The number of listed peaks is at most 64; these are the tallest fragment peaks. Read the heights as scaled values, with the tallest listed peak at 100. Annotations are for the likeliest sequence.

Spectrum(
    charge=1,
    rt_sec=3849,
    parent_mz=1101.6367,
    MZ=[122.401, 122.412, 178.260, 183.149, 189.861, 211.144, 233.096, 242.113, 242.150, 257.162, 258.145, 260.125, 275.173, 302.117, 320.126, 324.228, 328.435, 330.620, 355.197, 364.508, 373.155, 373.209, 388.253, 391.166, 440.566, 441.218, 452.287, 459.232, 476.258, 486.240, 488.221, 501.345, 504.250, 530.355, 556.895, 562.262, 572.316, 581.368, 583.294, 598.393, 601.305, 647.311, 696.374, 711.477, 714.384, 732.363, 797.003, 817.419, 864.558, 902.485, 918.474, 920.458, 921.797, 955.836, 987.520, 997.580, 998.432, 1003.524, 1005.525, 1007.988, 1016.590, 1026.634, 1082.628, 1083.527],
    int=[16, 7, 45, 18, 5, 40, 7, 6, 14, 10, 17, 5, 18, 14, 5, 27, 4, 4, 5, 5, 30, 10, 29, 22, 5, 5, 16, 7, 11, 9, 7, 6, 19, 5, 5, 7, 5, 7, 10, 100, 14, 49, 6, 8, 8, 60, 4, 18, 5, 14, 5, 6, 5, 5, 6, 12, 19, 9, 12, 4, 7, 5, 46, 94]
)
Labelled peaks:
598.393 → y5+
388.253 → y3+
324.228 → internal LPI
391.166 → b4+
504.250 → b5+
275.173 → y2+
452.287 → internal PIIQ
601.305 → b6+
476.258 → a5+
373.209 → internal TSAL
257.162 → y2-H2O+
583.294 → b6-H2O+
486.240 → b5-H2O+
714.384 → b7+
711.477 → y6+
581.368 → y5-NH3+
233.096 → b2+
696.374 → b7-H2O+
242.113 → internal TSA-H2O
501.345 → y4+
320.126 → b3+
260.125 → internal TSA
Sequences that fit:
1) MTSALPIIQK [0.99]
PTMs: none | Molecular formula: C49H88N12O14S | Calculated mass: 1100.6264 Da | Mass error: +2.8 ppm | Share of listed intensity explained: 35% | Bonds covered: 7 of 9 | From protein: Perilipin-2 (PLIN2, Q99541) | Residues: 62-71 | Taxon: Homo sapiens | Stretches of unproven order: M1-T2, Q9-K10

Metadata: Taxonomy: Homo sapiens. Sample details: clinical group: acute myeloid leukemia; extract: HLA-bound peptides (immunoprecipitation). Protease digestion: not performed. Fragmentation used: HCD.